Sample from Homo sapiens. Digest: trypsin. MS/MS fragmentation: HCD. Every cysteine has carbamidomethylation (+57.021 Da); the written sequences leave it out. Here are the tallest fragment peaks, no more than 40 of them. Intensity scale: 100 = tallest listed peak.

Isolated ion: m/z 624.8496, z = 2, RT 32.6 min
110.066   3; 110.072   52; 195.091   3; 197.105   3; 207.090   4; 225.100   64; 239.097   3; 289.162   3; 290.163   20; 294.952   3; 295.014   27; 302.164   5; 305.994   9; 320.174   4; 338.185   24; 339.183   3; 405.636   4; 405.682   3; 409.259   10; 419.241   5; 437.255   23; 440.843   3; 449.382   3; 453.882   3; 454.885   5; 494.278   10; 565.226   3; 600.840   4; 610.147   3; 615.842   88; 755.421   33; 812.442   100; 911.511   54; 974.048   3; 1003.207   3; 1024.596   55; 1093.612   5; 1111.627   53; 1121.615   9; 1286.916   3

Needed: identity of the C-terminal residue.
Arginine [R].

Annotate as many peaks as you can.
y3 +GGR	289.16
y7	755.42
y8 +G	812.44
y9 +V	911.51
y10 +L	1024.60
y11 +S	1111.63
b2 +HS	225.10
b3 +L	338.19
b4 +V	437.26
b5 +G	494.28
y11-H2O	1093.61
b2-H2O	207.09
b3-H2O	320.17
b4-H2O	419.24
a2	197.11
a4	409.26
precursor-H2O^2	615.84
immonium H	110.07

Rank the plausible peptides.
1) HSLVGPQQLGGR | 99%

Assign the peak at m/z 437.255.
At m/z 437.255: b4, corresponding to the first 4 residues (HSLV), charge 1+.

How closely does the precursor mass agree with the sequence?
+8.9 ppm, based on a calculated m/z of 624.8440.

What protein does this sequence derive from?
SH3KBP1-binding protein 1 (SHKBP1, Q8TBC3), residues 143 to 154.